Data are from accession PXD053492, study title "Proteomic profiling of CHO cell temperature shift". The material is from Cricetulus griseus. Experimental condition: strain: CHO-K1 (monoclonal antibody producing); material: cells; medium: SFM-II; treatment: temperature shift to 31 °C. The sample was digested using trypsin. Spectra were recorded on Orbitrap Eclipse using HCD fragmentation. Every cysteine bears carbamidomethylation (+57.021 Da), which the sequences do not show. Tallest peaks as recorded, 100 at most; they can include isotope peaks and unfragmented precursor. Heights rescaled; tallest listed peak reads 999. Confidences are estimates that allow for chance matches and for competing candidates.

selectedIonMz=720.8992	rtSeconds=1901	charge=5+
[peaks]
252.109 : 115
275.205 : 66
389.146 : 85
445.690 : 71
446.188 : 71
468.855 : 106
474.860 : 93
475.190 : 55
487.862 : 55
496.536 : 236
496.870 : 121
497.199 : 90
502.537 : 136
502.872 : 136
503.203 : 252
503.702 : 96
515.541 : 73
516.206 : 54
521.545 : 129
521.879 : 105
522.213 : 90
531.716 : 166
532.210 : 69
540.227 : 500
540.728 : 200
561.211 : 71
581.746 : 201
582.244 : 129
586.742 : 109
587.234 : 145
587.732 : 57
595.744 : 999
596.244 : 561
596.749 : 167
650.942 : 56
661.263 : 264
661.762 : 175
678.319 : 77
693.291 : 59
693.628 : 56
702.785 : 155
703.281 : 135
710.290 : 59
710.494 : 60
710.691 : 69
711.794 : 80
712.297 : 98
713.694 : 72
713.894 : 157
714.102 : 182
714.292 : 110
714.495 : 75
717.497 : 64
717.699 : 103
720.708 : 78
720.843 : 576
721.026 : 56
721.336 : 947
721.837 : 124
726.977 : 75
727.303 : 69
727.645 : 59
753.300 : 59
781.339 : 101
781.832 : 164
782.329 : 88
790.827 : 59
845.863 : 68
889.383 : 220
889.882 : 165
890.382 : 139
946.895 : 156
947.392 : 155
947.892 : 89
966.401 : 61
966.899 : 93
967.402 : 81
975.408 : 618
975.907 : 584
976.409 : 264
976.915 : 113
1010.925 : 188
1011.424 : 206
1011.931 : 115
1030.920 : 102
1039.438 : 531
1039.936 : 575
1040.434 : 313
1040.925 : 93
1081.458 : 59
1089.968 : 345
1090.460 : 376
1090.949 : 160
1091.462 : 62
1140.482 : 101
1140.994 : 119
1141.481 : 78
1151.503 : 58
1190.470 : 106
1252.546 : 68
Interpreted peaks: 275.21 y2+, 678.32 y5+, 1151.50 y9+, 1252.55 y10+, 781.34 y13++, 845.86 y14++, 889.38 y15++, 946.90 y16++, 975.41 y17++, 1010.93 y18++, 1039.44 y19++, 693.29 y19+++, 1089.97 y20++, 726.98 y20+++, 1140.48 y21++, 252.11 b2+, 561.21 b5+, 389.15 b7++, 445.69 b8++, 503.20 b9++, 531.72 b10++, 1190.47 b11+, 595.74 b11++, 661.26 b12++, 711.79 b13++, 474.86 b13+++, 790.83 b15++, 966.40 y17-H2O++, 966.90 y17-NH3++, 1030.92 y19-NH3++, 1081.46 y20-NH3++, 586.74 b11-H2O++, 587.23 b11-NH3++, 702.79 b13-H2O++, 753.30 b14-H2O++, 717.50 prec-NH3^5, 446.19 internal TENT, 475.19 b13+++ isotope, 503.70 b9++ isotope, 587.73 b11-NH3++ isotope, 596.24 b11++ isotope, 596.75 b11++ 2nd isotope, 661.76 b12++ isotope, 693.63 y19+++ isotope, 703.28 b13-H2O++ isotope, 712.30 b13++ isotope, 717.70 prec-NH3^5 isotope, 889.88 y15++ isotope, 890.38 y15++ 2nd isotope, 947.39 y16++ isotope, 947.89 y16++ 2nd isotope, 967.40 y17-NH3++ isotope, 975.91 y17++ isotope, 976.41 y17++ 2nd isotope, 976.92 y17++ 3rd isotope, 1011.42 y18++ isotope, 1011.93 y18++ 2nd isotope, 1039.94 y19++ isotope, 1040.43 y19++ 2nd isotope, 1140.99 y21++ isotope
Sequence: NHGDHSELDGQMTTGAGDSEATHTENTECNEKK
Confidence: very strong
Theoretical neutral mass: 3599.4761 Da
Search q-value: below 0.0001
Precursor neutral mass: 3599.460 Da